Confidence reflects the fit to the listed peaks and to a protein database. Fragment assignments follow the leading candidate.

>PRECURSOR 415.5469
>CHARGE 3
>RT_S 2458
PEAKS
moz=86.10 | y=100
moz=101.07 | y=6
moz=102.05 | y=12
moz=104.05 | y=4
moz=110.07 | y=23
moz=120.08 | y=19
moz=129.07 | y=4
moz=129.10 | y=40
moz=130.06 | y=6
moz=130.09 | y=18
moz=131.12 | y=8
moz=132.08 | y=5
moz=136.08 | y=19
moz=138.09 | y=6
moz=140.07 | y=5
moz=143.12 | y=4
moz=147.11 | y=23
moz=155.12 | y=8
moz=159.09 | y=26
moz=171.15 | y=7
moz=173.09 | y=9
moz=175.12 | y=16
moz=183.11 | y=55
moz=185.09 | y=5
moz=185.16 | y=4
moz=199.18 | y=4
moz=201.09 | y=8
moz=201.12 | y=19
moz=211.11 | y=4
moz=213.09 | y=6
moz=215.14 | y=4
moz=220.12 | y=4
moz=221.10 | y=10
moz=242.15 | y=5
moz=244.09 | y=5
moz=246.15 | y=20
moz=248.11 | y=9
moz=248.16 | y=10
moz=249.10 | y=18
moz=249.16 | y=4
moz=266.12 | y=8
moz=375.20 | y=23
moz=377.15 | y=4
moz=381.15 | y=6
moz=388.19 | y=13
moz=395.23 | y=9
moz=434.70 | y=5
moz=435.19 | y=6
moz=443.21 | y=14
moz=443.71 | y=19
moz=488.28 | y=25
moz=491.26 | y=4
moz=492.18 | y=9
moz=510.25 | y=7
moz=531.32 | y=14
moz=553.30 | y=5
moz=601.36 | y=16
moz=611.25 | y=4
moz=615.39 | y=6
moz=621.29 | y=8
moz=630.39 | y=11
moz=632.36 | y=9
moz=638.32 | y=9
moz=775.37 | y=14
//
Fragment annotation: 86.10 -> imm(L/I), 101.07 -> imm(Q), 102.05 -> a1, 110.07 -> imm(H), 120.08 -> imm(F), 129.10 -> y1-H2O, 130.09 -> y1-NH3, 147.11 -> y1, 201.12 -> a2, 211.11 -> b2-H2O, 248.16 -> y2, 381.15 -> HQD internal, 388.19 -> y6 2+, 395.23 -> y3, 443.21 -> y7-H2O 2+, 443.71 -> y7-NH3 2+, 510.25 -> y4, 621.29 -> y5-NH3, 638.32 -> y5, 775.37 -> y6
Peptide: EVLQHQDFTK
Confidence in the match: 0.99
Other contenders: none
PTMs: none | Elemental formula: C55H85N15O18 | Explained intensity: 46% | Cleavages seen: 6 of 9 | Species: Mytilus edulis | Precursor neutral mass: 1243.619 Da

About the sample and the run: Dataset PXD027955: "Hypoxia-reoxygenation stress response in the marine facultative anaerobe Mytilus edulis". Organism(s): Mytilus edulis. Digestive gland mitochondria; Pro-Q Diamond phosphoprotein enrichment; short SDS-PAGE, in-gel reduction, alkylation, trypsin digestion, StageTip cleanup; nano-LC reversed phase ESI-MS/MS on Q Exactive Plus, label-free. Sample details: material: digestive gland mitochondria; extract: phosphoprotein enrichment; treatment: hypoxia-reoxygenation (10 min anoxia, 15 min reoxygenation). Digestion enzyme: trypsin.